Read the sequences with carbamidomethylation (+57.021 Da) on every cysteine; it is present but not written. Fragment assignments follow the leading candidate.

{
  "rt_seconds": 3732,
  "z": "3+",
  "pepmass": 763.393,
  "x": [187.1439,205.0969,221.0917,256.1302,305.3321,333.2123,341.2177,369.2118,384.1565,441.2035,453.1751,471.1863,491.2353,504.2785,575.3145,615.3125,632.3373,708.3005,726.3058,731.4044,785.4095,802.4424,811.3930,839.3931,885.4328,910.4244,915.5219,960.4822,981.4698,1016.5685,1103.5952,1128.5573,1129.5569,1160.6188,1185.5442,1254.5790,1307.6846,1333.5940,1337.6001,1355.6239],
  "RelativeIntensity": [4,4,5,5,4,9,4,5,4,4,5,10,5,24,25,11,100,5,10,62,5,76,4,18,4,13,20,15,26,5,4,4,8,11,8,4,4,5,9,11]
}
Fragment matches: 333.2123 is y3, 504.2785 is y5, 575.3145 is y6, 632.3373 is y7, 731.4044 is y8, 802.4424 is y9, 915.5219 is y10, 1016.5685 is y11, 1103.5952 is y12, 1160.6188 is y13, 1307.6846 is y14, 221.0917 is b2, 384.1565 is b3, 471.1863 is b4, 726.3058 is b7, 839.3931 is b8, 910.4244 is b9, 981.4698 is b10, 1128.5573 is b11, 1185.5442 is b12, 615.3125 is y7-NH3, 785.4095 is y9-NH3, 453.1751 is b4-H2O, 708.3005 is b7-H2O, 1254.5790 is b13-H2O, 1355.6239 is b14-H2O, 811.3930 is a8, 205.0969 is internal FG, 256.1302 is internal PSA, 341.2177 is internal IAVG, 369.2118 is internal PSAI
Interpretation: YGYSPSAIAAFGSTIAVGAGNSVK
Assignment confidence: near certain
Next best: -
Molecular formula: C103H158N26O33
Intensity explained: 90%
Bonds covered: 17 of 23
Precursor neutral mass: 2287.157 Da
Stretches of unproven order: Y1-G2, P5-A7, G20-N21, S22-K24

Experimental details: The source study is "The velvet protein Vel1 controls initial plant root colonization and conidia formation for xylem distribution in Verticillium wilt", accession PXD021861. This one is from Verticillium dahliae JR2. Conditions of this sample: strain: JR2; material: vegetative mycelium; medium: potato dextrose medium; time: 72 h growth; extract: GFP-Trap affinity pull-down eluate. For digestion, trypsin was used. Instrument: Q Exactive HF (fragmentation by HCD).